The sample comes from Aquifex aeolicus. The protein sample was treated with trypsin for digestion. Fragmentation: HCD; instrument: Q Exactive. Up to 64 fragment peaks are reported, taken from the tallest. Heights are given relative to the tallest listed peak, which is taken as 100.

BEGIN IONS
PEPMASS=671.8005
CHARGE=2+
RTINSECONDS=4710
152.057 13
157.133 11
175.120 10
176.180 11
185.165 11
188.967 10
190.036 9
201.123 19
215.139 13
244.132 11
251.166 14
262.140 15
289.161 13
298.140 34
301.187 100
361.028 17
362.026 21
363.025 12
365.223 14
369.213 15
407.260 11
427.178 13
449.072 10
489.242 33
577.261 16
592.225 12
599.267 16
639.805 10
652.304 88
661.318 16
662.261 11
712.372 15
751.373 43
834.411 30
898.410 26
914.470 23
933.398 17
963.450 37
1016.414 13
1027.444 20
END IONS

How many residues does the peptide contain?
11 amino acid residues.

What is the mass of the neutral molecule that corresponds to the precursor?
1341.586 Da, which is the difference m/z − 1.00728 multiplied by 2.

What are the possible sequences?
DSIEM[+15.9949]VYAENR
Reliability: secure, 99%

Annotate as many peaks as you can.
175.120,y1
289.161,y2
489.242,y4
652.304,y5
751.373,y6
898.410,y7
1027.444,y8
592.225,b5
834.411,y7-CH4SO
963.450,y8-CH4SO
298.140,b3-H2O
427.178,b4-H2O
639.805,precursor-CH4SO(2+)

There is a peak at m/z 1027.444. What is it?
m/z: 1027.444 | Ion: y8 | Description: the last 8 residues (EMVYAENR), charge 1+

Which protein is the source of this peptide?
Ferredoxin oxidoreductase 1 subunit ForD (forD1, O67251), residues 63 to 73.

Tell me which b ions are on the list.
b5.